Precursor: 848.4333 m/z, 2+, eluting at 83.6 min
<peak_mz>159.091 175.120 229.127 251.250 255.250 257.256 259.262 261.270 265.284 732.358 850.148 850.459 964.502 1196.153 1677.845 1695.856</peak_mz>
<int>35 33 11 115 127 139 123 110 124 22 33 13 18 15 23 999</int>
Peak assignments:
175.120,y1 +R
732.358,y8
964.502,b6
229.127,y2-NH3
1695.856,precursor
159.091,imm(W)
Sequences that fit:
1. [+304.2071]-LGTWSDTSSGGPAR: low

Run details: The sample material stems from Cricetulus griseus. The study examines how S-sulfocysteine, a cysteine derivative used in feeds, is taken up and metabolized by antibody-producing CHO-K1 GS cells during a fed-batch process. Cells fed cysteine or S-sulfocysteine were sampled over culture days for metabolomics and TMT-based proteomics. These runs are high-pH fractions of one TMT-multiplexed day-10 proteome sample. Digestion enzyme: trypsin. Spectra were acquired on timsTOF Pro.